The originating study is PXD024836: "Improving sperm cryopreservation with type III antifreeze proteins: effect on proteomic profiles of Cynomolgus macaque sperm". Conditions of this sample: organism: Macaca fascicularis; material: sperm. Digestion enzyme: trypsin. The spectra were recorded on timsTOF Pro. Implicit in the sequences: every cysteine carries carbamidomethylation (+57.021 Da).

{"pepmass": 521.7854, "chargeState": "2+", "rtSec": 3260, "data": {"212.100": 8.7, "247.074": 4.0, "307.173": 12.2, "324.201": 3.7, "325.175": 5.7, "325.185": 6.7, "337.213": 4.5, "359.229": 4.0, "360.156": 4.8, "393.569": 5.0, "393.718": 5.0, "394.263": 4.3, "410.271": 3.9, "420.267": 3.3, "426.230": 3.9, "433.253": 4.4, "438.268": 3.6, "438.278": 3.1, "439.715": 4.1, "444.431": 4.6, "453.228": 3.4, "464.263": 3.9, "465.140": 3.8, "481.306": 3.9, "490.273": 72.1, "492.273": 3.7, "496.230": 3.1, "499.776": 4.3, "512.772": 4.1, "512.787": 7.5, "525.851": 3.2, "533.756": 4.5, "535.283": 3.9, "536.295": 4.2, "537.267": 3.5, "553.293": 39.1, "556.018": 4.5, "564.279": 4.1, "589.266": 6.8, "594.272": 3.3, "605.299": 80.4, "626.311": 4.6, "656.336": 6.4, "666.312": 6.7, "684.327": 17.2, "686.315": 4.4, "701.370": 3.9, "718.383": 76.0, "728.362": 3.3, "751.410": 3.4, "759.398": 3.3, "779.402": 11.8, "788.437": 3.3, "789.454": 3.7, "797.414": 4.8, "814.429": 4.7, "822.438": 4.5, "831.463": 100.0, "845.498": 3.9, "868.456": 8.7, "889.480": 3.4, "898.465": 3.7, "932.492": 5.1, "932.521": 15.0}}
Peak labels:
359.229 → y(3) +IAR
490.273 → y(4) +M
605.299 → y(5) +D
718.383 → y(6) +L
831.463 → y(7) +L
212.100 → b(2) +QT(-h2o)
325.185 → b(3) +L
438.268 → b(4) +L
553.293 → b(5) +D
684.327 → b(6) +M
797.414 → b(7) +I
868.456 → b(8) +A
814.429 → y(7)-NH3
307.173 → b(3)-H2O
535.283 → b(5)-H2O
666.312 → b(6)-H2O
779.402 → b(7)-H2O
410.271 → a(4)
656.336 → a(6)
512.787 → precursor-H2O++
247.074 → internal-DM
360.156 → internal-LDM
Hits:
  QT(-h2o)LLDMIAR | moderate